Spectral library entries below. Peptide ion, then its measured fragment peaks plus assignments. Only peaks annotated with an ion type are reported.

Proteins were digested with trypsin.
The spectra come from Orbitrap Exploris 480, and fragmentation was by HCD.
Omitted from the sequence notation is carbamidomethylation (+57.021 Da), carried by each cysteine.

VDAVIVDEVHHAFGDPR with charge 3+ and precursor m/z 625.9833
120.081 11 imm(F)
175.119 13 y1
187.107 7 a2
215.102 22 b2
255.146 3 y2-NH3
258.146 3 a3
272.172 100 y2
284.196 18 int(AVI)
286.140 29 b3
357.213 6 a4
383.265 3 int(AVIV)
385.205 5 b4
399.223 5 int(DAVI)
799.385 4 y7
936.443 4 y8
P(correct): 0.99

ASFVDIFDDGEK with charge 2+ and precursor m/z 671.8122
120.081 100 imm(F)
129.102 8 y1-H2O
147.114 5 y1
159.076 3 b2
288.134 15 b3-H2O
333.178 8 y3
448.202 8 y4
563.235 7 y5
710.301 9 y6
1037.466 7 y9
P(correct): 0.99

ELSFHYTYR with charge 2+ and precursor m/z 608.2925
120.081 32 imm(F)
136.076 13 imm(Y)
158.093 10 y1-NH3
173.128 8 int(LS-CO)
175.119 31 y1
201.124 7 int(LS)
215.139 86 a2
225.124 12 b2-H2O
243.133 17 b2
285.137 8 int(FH)
301.130 9 int(HY)
312.154 20 b3-H2O
321.157 8 y2-NH3
330.166 5 b3
338.183 9 y2
370.180 71 y5^2
372.167 9 int(SFH)
439.229 30 y3
443.712 13 y6^2
478.222 6 y7-H2O^2
487.227 31 y7^2
543.772 10 y8^2
596.283 6 b5-H2O
599.286 31 precursor-H2O^2
602.293 100 y4
614.290 4 b5
722.322 5 y5-NH3
739.352 75 y5
886.422 30 y6
956.435 5 y7-NH3
973.453 75 y7
P(correct): 0.99

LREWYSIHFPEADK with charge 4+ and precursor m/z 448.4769
120.081 50 imm(F)
129.102 32 y1-H2O
130.086 19 y1-NH3
136.076 100 imm(Y)
147.113 33 y1
159.092 42 imm(W)
199.108 13 int(PE-CO)
227.102 7 int(PE)
253.167 18 b2-NH3
257.140 12 int(HF-CO)
262.140 10 y2
270.191 10 b2
285.134 17 int(HF)
320.172 7 int(SIH-H2O)
333.179 20 y3
338.182 20 int(SIH)
399.239 21 b3
413.167 7 int(PEAD)
422.203 36 y7^2
462.223 10 y4
522.263 19 y9^2
557.320 16 a4
559.271 41 y5
585.315 32 b4
706.338 30 y6
843.398 14 y7
P(correct): 0.99